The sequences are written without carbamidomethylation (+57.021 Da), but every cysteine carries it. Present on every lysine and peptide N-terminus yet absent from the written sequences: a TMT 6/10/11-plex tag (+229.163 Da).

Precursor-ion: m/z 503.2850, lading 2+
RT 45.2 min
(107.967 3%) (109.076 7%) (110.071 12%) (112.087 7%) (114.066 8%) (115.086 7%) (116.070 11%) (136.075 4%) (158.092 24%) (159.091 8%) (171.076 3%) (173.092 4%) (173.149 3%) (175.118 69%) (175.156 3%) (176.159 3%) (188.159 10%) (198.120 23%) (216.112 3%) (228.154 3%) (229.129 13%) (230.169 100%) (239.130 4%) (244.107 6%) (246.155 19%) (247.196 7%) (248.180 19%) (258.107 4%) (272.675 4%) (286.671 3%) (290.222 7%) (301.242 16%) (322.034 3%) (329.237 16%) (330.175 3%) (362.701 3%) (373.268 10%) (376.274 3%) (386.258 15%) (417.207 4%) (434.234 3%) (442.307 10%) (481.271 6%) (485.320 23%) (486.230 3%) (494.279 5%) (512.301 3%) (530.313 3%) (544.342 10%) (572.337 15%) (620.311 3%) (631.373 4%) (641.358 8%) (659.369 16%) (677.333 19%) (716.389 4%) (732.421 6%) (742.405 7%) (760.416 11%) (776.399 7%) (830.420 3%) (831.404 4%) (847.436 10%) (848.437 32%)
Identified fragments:
mz,ion
175.118,y1
246.155,y2
434.234,y4
620.311,y5
677.333,y6
329.237,b1
386.258,b2
572.337,b3
659.369,b4
760.416,b5
158.092,y1-NH3
229.129,y2-NH3
330.175,y3-NH3
417.207,y4-NH3
641.358,b4-H2O
742.405,b5-H2O
301.242,a1
544.342,a3
631.373,a4
732.421,a5
494.279,parent-H2O²⁺
173.092,internal TA
216.112,internal GW-CO
244.107,internal GW
112.087,imm. R-NH3
159.091,imm. W
230.169,tag ion
Match: VGWSTAR
Posterior probability: 0.99
Alternatives: n/a
Elemental formula: C42[13C]4H73N12[15N]O12
Monoisotopic mass: 1004.5606 Da
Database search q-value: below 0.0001
Precursor neutral mass: 1004.555 Da
Order taken from the database: none

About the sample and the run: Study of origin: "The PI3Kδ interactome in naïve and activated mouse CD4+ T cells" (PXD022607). Sample organism: Mus musculus. The sample: material: CD4+ T cell blasts; extract: streptavidin affinity purification; mixed: p110δ-AviTag vs control pull-down, unstimulated vs TCR-stimulated. The peptides come from proteins digested with trypsin. Tandem mass spectra were obtained on Q Exactive Plus by means of HCD fragmentation.